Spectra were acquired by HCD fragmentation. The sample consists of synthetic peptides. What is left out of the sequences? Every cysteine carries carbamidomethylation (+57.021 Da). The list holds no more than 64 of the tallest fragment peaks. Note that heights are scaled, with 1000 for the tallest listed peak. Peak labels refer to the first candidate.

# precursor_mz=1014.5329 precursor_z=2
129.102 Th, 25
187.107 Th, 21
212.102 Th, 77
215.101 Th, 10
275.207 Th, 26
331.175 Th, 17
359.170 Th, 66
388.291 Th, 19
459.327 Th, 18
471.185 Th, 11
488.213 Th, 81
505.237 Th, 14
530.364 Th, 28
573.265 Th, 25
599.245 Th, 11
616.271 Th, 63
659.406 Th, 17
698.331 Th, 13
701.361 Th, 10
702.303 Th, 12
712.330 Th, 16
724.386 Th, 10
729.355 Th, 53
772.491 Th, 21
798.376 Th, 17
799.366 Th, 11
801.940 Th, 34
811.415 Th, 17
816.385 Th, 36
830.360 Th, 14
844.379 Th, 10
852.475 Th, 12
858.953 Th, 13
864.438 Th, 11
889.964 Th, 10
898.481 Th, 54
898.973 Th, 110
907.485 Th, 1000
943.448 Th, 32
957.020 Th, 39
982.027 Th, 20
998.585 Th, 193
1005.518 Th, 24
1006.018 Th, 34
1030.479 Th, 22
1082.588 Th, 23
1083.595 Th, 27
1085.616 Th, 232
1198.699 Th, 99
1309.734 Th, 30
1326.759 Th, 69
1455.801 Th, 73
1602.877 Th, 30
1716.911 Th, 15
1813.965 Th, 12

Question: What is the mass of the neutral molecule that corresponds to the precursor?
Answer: 2027.051 Da, obtained as 2 × (m/z − 1.00728).

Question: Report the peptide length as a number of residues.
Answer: The peptide is 18 residues long.

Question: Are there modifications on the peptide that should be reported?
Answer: The answer is no.

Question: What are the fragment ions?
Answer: 275.207 [y2], 388.291 [y3], 459.327 [y4], 530.364 [y5], 659.406 [y6], 772.491 [y7], 998.585 [y9], 1085.616 [y10], 1198.699 [y11], 1326.759 [y12], 1455.801 [y13], 1602.877 [y14], 801.940 [y14^2+], 1716.911 [y15], 858.953 [y15^2+], 1813.965 [y16], 907.485 [y16^2+], 957.020 [y17^2+], 215.101 [b2], 573.265 [b5], 702.303 [b6], 830.360 [b7], 943.448 [b8], 1030.479 [b9], 129.102 [y1-H2O], 1309.734 [y12-NH3], 898.481 [y16-H2O^2+], 898.973 [y16-NH3^2+], 187.107 [a2], 1005.518 [precursor-H2O^2+], 1006.018 [precursor-NH3^2+], 212.102 [internal-PN], 359.170 [internal-PNF], 488.213 [internal-PNFE], 616.271 [internal-PNFEQ], 729.355 [internal-PNFEQL]

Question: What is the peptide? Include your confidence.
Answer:
1. DVPNFEQLSPELEAALKK - 0.99

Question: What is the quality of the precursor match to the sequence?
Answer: The mass error is -3.1 ppm, as the calculated m/z is 1014.5360.

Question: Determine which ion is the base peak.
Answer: The ion y16^2+ gives the peak at m/z 907.485; it corresponds to the last 16 residues (PNFEQLSPELEAALKK), charge 2+.